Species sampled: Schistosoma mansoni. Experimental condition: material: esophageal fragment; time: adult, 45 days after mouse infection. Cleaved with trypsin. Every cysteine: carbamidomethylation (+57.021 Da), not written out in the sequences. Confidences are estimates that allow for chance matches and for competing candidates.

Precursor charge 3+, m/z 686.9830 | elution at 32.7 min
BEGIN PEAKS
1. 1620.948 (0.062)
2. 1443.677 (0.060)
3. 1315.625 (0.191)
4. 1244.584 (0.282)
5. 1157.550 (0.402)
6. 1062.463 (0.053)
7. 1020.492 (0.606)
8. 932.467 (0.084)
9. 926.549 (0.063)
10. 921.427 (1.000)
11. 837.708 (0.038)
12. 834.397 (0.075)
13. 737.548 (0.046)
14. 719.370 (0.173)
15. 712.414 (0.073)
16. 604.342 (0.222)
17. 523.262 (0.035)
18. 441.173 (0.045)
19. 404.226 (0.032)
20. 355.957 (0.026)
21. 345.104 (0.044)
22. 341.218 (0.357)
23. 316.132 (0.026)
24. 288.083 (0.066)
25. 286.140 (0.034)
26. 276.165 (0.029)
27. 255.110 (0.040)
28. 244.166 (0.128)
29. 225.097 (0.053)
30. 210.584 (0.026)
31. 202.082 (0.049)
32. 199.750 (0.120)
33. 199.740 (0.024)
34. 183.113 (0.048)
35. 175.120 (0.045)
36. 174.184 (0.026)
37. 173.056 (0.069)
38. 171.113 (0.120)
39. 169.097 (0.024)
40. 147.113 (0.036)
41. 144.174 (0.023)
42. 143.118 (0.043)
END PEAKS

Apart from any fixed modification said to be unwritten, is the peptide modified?
None.

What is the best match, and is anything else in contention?
- IGDGDASGAASHVSDDSLQTR	99%

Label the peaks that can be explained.
921.427  y8
1020.492  y9
1157.550  y10
1244.584  y11
604.342  y5
1315.625  y12
719.370  y6
171.113  b2
834.397  y7
173.056  internal-GD
288.083  internal-DGD
1443.677  y14
225.097  internal-SH
175.120  y1
345.104  internal-GDGD
143.118  a2
286.140  b3
404.226  y3
276.165  y2